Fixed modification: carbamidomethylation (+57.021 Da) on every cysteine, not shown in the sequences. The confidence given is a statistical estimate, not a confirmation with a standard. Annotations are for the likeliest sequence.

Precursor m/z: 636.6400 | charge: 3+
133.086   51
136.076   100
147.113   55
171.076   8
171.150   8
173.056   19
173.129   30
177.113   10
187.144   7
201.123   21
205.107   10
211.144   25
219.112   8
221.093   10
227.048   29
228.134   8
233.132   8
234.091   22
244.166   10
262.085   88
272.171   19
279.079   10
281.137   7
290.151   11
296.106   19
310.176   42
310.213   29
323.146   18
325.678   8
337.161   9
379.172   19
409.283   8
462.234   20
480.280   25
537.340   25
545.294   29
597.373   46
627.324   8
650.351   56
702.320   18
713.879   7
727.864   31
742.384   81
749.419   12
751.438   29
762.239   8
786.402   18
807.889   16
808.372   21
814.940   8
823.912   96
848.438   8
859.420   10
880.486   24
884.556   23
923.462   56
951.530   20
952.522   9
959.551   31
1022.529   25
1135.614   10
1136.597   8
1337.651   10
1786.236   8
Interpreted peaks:
m/z 147.113: y1 +K
m/z 310.176: y2 +Y
m/z 786.402: y6
m/z 923.462: y7 +H
m/z 462.234: y7^2
m/z 1022.529: y8 +V
m/z 1135.614: y9 +L
m/z 713.879: y12^2 +GSF
m/z 742.384: y13^2 +G
m/z 823.912: y14^2 +Y
m/z 262.085: b2 +TC
m/z 234.091: a2
m/z 221.093: int YG
m/z 136.076: imm. Y
Possible identities:
  TCYGGSFLVHESFLYK 99%
Calculated monoisotopic mass: 1906.8924 Da; Measured neutral mass: 1906.898 Da

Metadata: The sample was prepared from Homo sapiens. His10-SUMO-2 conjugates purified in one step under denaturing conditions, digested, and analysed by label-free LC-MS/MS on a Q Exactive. Experimental condition: strain: U2OS; treatment: hydroxyurea; time: 24 h; extract: His10-SUMO-2 conjugate purification (denaturing). Digestion of the proteins employed trypsin. Tandem mass spectra were obtained by HCD.